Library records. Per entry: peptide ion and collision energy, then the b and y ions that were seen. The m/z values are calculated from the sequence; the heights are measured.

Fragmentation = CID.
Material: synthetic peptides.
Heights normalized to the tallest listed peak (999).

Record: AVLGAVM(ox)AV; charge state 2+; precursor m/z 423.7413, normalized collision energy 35
171.113: 229 "b2+" / 189.123: 248 "y2+" / 284.197: 286 "b3+" / 336.159: 489 "y3+" / 341.218: 148 "b4+" / 412.255: 728 "b5+" / 435.227: 613 "y4+" / 506.264: 82 "y5+" / 511.324: 457 "b6+" / 563.286: 378 "y6+"
658.359: 570 "b7+" / 676.370: 686 "y7+" / 729.396: 999 "b8+" / 775.438: 11 "y8+"

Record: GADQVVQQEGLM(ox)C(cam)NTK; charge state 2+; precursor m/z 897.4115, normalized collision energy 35
362.203: 38 "y3+" / 372.151: 51 "b4+" / 471.220: 201 "b5+" / 522.234: 351 "y4+" / 548.742: 2 "y9++" / 570.288: 296 "b6+" / 612.771: 19 "y10++" / 662.305: 20 "y11++" / 669.269: 507 "y5+" / 698.347: 233 "b7+"
711.839: 32 "y12++" / 775.869: 127 "y13++" / 782.354: 152 "y6+" / 826.405: 267 "b8+" / 833.382: 95 "y14++" / 839.375: 928 "y7+" / 868.901: 18 "y15++" / 955.448: 398 "b9+" / 968.418: 656 "y8+" / 1012.469: 88 "b10+"
1096.476: 617 "y9+" / 1125.553: 336 "b11+" / 1224.535: 999 "y10+" / 1272.589: 331 "b12+" / 1323.603: 829 "y11+" / 1422.672: 110 "y12+" / 1432.620: 72 "b13+" / 1546.662: 73 "b14+" / 1550.730: 2 "y13+" / 1647.710: 75 "b15+"
1665.757: 3 "y14+"

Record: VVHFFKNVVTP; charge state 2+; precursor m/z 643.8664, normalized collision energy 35
199.144: 11 "b2+" / 217.118: 58 "y2+" / 316.187: 6 "y3+" / 329.200: 1 "y6++" / 336.203: 29 "b3+" / 415.255: 10 "y4+" / 476.269: 4 "y8++" / 483.271: 19 "b4+" / 486.277: 23 "b8++" / 529.298: 11 "y5+"
535.811: 76 "b9++" / 544.798: 138 "y9++" / 586.335: 999 "b10++" / 594.332: 11 "y10++" / 630.340: 35 "b5+" / 657.393: 14 "y6+" / 758.435: 12 "b6+" / 804.461: 24 "y7+" / 872.478: 7 "b7+" / 951.530: 25 "y8+"
971.546: 29 "b8+" / 1070.615: 190 "b9+" / 1171.662: 62 "b10+"

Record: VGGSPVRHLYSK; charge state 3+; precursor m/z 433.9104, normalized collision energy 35
147.113: 1 "y1+" / 157.097: 29 "b2+" / 199.108: 1 "y3++" / 214.119: 2 "b3+" / 234.145: 5 "y2+" / 255.650: 4 "y4++" / 301.151: 10 "b4+" / 324.179: 1 "y5++" / 327.190: 1 "b7++" / 395.720: 6 "b8++"
397.208: 8 "y3+" / 398.203: 3 "b5+" / 402.230: 3 "y6++" / 451.764: 1 "y7++" / 452.262: 9 "b9++" / 497.272: 1 "b6+" / 500.290: 54 "y8++" / 510.292: 5 "y4+" / 533.793: 8 "b10++" / 543.806: 21 "y9++"
572.317: 390 "y10++" / 577.309: 10 "b11++" / 600.828: 999 "y11++" / 647.351: 2 "y5+" / 653.373: 1 "b7+" / 790.432: 1 "b8+" / 803.452: 1 "y6+" / 999.573: 1 "y8+"

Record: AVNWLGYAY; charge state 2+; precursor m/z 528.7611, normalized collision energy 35
171.113: 19 "b2+" / 182.081: 512 "y1+" / 253.118: 270 "y2+" / 285.156: 78 "b3+" / 416.182: 261 "y3+" / 471.235: 378 "b4+" / 473.203: 999 "y4+" / 584.319: 947 "b5+" / 586.287: 477 "y5+" / 641.341: 89 "b6+"
772.366: 69 "y6+" / 804.404: 326 "b7+" / 875.441: 662 "b8+" / 886.409: 15 "y7+" / 985.478: 2 "y8+"

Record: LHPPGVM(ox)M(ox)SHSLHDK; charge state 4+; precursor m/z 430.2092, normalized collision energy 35
147.113: 12 "y1+" / 171.432: 2 "y4+++" / 174.605: 1 "b3++" / 200.103: 5 "y3++" / 200.443: 5 "y5+++" / 223.132: 26 "b4++" / 246.129: 7 "y6+++" / 251.150: 354 "b2+" / 262.140: 14 "y2+" / 275.140: 4 "y7+++"
300.161: 10 "y5++" / 301.176: 78 "b6++" / 324.152: 2 "y8+++" / 348.203: 13 "b3+" / 368.690: 14 "y6++" / 373.164: 169 "y9+++" / 373.841: 169 "b10+++" / 374.694: 77 "b7++" / 399.199: 23 "y3+" / 406.186: 85 "y10+++"
412.206: 107 "y7++" / 425.194: 17 "y11+++" / 440.546: 1 "b12+++" / 445.256: 9 "b4+" / 448.212: 15 "b8++" / 457.545: 20 "y12+++" / 485.724: 149 "y8++" / 486.232: 149 "b13+++" / 489.895: 999 "y13+++" / 502.277: 219 "b5+"
512.283: 13 "y4+" / 524.575: 27 "b14+++" / 535.582: 30 "y14+++" / 559.242: 774 "y9++" / 560.257: 156 "b10++" / 599.315: 19 "y5+" / 601.346: 71 "b6+" / 603.773: 8 "b11++" / 608.776: 19 "y10++" / 637.287: 21 "y11++"
660.315: 3 "b12++" / 685.813: 20 "y12++" / 728.845: 1 "b13++" / 736.374: 2 "y6+" / 748.381: 2 "b7+" / 823.406: 4 "y7+" / 970.441: 1 "y8+"

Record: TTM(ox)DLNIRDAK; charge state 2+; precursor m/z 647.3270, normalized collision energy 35
203.103: 23 "b2+" / 218.150: 286 "y2+" / 333.177: 54 "y3+" / 350.138: 11 "b3+" / 358.706: 23 "y6++" / 415.248: 36 "y7++" / 465.165: 148 "b4+" / 481.242: 4 "b8++" / 489.278: 206 "y4+" / 538.756: 56 "b9++"
546.279: 503 "y9++" / 574.274: 62 "b10++" / 578.249: 67 "b5+" / 596.803: 143 "y10++" / 602.362: 177 "y5+" / 692.292: 31 "b6+" / 716.405: 235 "y6+" / 805.376: 56 "b7+" / 829.489: 429 "y7+" / 944.516: 209 "y8+"
961.477: 75 "b8+" / 1076.504: 999 "b9+" / 1091.551: 109 "y9+" / 1147.541: 225 "b10+" / 1192.599: 7 "y10+"

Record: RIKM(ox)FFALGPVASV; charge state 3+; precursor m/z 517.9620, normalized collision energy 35
205.118: 96 "y2+" / 270.192: 5 "b2+" / 273.165: 1 "b4++" / 276.155: 39 "y3+" / 346.699: 2 "b5++" / 375.224: 2 "y4+" / 398.287: 2 "b3+" / 420.233: 17 "b6++" / 455.752: 27 "b7++" / 472.277: 7 "y5+"
512.294: 227 "b8++" / 529.298: 7 "y6+" / 540.805: 16 "b9++" / 545.323: 2 "b4+" / 589.331: 8 "b10++" / 638.865: 275 "b11++" / 641.847: 3 "y12++" / 642.382: 5 "y7+" / 674.384: 947 "b12++" / 692.391: 2 "b5+"
698.389: 1 "y13++" / 713.419: 1 "y8+" / 717.900: 999 "b13++" / 839.460: 1 "b6+" / 860.488: 1 "y9+" / 910.497: 1 "b7+" / 1007.556: 2 "y10+" / 1023.581: 1 "b8+" / 1080.602: 1 "b9+"

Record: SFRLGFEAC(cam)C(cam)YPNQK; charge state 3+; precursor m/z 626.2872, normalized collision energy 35
195.111: 29 "y3++" / 196.108: 7 "b3++" / 235.108: 94 "b2+" / 275.171: 61 "y2+" / 281.161: 40 "b5++" / 325.169: 91 "y5++" / 389.214: 121 "y3+" / 391.209: 86 "b3+" / 405.184: 132 "y6++" / 419.216: 85 "b7++"
454.735: 276 "b8++" / 485.199: 327 "y7++" / 486.267: 911 "y4+" / 504.293: 157 "b4+" / 520.718: 473 "y8++" / 534.750: 659 "b9++" / 561.314: 230 "b5+" / 585.239: 166 "y9++" / 614.766: 994 "b10++" / 649.330: 490 "y5+"
658.774: 61 "y10++" / 687.284: 219 "y11++" / 696.297: 833 "b11++" / 708.383: 167 "b6+" / 743.826: 92 "y12++" / 801.845: 141 "b13++" / 809.361: 999 "y6+" / 837.425: 242 "b7+" / 865.874: 366 "b14++" / 895.411: 174 "y14++"
908.462: 258 "b8+" / 969.392: 250 "y7+" / 1040.429: 110 "y8+" / 1068.493: 132 "b9+" / 1169.471: 7 "y9+" / 1228.524: 33 "b10+" / 1391.587: 26 "b11+"